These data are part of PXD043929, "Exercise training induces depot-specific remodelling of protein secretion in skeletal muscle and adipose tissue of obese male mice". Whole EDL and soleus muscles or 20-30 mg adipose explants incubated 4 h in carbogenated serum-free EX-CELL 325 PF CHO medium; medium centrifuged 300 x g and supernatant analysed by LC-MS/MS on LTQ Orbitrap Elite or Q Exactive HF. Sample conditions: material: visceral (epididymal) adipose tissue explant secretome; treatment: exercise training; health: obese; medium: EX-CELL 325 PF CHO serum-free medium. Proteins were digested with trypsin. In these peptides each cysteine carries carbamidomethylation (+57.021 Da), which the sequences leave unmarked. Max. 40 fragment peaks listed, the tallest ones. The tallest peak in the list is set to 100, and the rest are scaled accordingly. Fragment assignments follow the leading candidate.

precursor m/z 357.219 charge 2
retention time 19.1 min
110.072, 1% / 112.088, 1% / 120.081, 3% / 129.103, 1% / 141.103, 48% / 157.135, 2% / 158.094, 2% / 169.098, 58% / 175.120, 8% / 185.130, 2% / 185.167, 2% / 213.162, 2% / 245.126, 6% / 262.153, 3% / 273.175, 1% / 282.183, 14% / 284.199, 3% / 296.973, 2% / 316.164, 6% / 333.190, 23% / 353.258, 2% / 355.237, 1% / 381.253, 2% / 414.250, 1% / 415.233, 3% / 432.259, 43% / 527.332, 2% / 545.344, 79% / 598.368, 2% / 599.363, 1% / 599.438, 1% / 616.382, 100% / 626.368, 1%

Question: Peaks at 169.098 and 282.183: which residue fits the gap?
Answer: The interval measures 113.085 and matches leucine or isoleucine (L/I), residue mass 113.084.

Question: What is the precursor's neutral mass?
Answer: The value is 712.423 Da, the product of (m/z − 1.00728) and 2.

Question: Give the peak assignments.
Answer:
  112.088 imm. R-NH3
  141.103 a2
  157.135 internal-AL-CO
  158.094 y1-NH3
  169.098 b2
  175.120 y1
  185.130 internal-AL
  185.167 internal-LV-CO
  213.162 internal-LV
  245.126 y2-NH3
  262.153 y2
  273.175 y5 2+
  282.183 b3
  284.199 internal-ALV
  316.164 y3-NH3
  333.190 y3
  353.258 a4
  355.237 internal-ALVA
  381.253 b4
  414.250 y4-H2O
  415.233 y4-NH3
  432.259 y4
  527.332 y5-H2O
  545.344 y5
  598.368 y6-H2O
  616.382 y6

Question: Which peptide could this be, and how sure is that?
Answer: PALVASR
Reliability: 0.90